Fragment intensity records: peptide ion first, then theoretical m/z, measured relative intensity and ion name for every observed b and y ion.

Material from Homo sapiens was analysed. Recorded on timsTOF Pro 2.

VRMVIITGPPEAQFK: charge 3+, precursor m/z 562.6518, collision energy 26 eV
	294.1812 21 y(2)
	356.7306 25 b(6)++
	360.1898 19 y(6)++
	387.2173 15 b(3)
	407.2544 10 b(7)++
	408.7162 100 y(7)++
	422.2398 2 y(3)
	435.7651 25 b(8)++
	437.2269 22 y(8)++
	486.2857 23 b(4)
	487.7507 10 y(9)++
	544.2928 20 y(10)++
	599.3698 32 b(5)
	622.3195 9 y(5)
	712.4539 27 b(6)
	719.3723 48 y(6)
	813.5015 6 b(7)
	816.4250 13 y(7)
	870.5229 13 b(8)
	873.4465 29 y(8)
	974.4942 19 y(9)
	1087.5782 9 y(10)

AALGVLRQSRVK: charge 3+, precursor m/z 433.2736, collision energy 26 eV
	412.2554 14 b(5)
	443.7827 12 y(7)++
	489.3144 14 y(4)
	493.3169 20 y(8)++
	521.8276 80 y(9)++
	578.3697 100 y(10)++
	613.8882 37 y(11)++
	617.3729 11 y(5)

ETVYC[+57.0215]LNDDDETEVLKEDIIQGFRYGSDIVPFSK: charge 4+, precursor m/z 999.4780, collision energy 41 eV
	330.1660 94 b(3)
	478.2660 62 y(4)
	493.2293 56 b(4)
	577.3344 64 y(5)
	690.4185 52 y(6)
	962.9277 9 b(16)++
	971.5071 63 y(17)++
	1036.0283 100 y(18)++
	1100.0758 73 y(19)++
	1156.6179 89 y(20)++
	1584.6006 10 b(13)

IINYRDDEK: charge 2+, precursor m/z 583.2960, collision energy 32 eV
	227.1754 30 b(2)
	276.1554 27 y(2)
	341.2183 35 b(3)
	391.1823 38 y(3)
	660.3828 19 b(5)
	662.3104 29 y(5)
	775.4097 26 b(6)
	825.3737 39 y(6)
	890.4366 100 b(7)
	939.4166 73 y(7)
	1019.4792 46 b(8)
	1052.5007 45 y(8)

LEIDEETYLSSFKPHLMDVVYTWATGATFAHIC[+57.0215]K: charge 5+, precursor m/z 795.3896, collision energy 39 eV
	243.1339 32 b(2)
	307.1435 47 y(2)
	388.1996 82 y(6)++
	420.2275 38 y(3)
	502.7527 44 y(9)++
	553.2766 55 y(10)++
	557.2864 24 y(4)
	588.7952 100 y(11)++
	600.2875 81 b(5)
	628.3235 44 y(5)
	681.8348 26 y(12)++
	729.3301 9 b(6)
	732.3586 31 y(13)++
	775.3920 25 y(6)
	778.3799 12 b(13)++
	813.8903 56 y(14)++
	830.3778 38 b(7)
	863.4245 22 y(15)++
	876.4396 26 y(7)
	895.4358 25 b(15)++
	947.4767 26 y(8)
	951.9778 36 b(16)++
	970.4722 44 y(17)++
	993.4412 45 b(8)
	1004.4982 83 y(9)
	1017.4980 24 b(17)++
	1075.0116 36 b(18)++
	1105.5459 18 y(10)
	1106.5251 22 b(9)
	1124.5458 37 b(19)++
	1174.0800 74 b(20)++
	1176.5830 44 y(11)
	1193.5573 24 b(10)
	1209.5903 28 y(21)++
	1362.6624 36 y(12)
	1463.7100 24 y(13)

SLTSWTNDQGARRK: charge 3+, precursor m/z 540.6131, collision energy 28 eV
	358.2197 19 y(6)++
	389.2031 19 b(4)
	415.7332 19 y(7)++
	472.7547 23 y(8)++
	523.2785 70 y(9)++
	575.2824 3 b(5)
	616.3182 27 y(10)++
	659.8342 89 y(11)++
	710.3580 100 y(12)++
	715.4322 19 y(6)
	766.9000 19 y(13)++
	790.3730 18 b(7)